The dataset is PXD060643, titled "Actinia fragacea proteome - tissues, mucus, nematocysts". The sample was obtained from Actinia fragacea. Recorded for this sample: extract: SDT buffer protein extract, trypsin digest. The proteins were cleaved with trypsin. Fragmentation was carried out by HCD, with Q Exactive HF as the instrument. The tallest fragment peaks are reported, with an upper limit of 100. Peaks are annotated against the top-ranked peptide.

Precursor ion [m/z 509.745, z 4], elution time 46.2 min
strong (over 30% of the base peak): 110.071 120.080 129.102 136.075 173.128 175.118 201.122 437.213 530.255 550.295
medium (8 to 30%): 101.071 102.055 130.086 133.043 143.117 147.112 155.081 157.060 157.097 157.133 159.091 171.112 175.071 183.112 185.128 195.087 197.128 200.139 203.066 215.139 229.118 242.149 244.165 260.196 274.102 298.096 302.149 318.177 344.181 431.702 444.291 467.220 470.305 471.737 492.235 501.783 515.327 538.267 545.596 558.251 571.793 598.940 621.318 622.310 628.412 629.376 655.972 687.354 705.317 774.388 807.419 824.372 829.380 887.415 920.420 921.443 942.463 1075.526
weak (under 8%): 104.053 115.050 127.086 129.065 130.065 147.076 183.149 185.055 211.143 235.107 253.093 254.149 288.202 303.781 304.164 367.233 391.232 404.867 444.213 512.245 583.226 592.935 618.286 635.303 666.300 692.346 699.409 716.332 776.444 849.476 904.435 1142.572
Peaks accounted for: y1 at 175.12; y3 at 437.21; y4 at 550.30; y5 at 687.35; y5 2+ at 344.18; y6 at 774.39; y9 at 1075.53; y9 2+ at 538.27; y10 3+ at 404.87; y11 2+ at 635.30; y14 3+ at 545.60; y15 3+ at 598.94; b2 at 129.07; b3 at 242.15; b8 at 824.37; b11 2+ at 558.25; y7-NH3 at 904.44; b13-H2O 2+ at 666.30; a2 at 101.07; int GPF at 302.15; imm. H at 110.07; imm. F at 120.08; imm. C(cam) at 133.04
Candidate sequences:
- AGLC[+57.0215]HDLGHGPFSHLFDR	99%
Modifications: carbamidomethylation on C4
Monoisotopic mass: 2034.9483 Da
Cleavages seen: 12 of 17
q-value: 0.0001
Specificity: one end was not made by the enzyme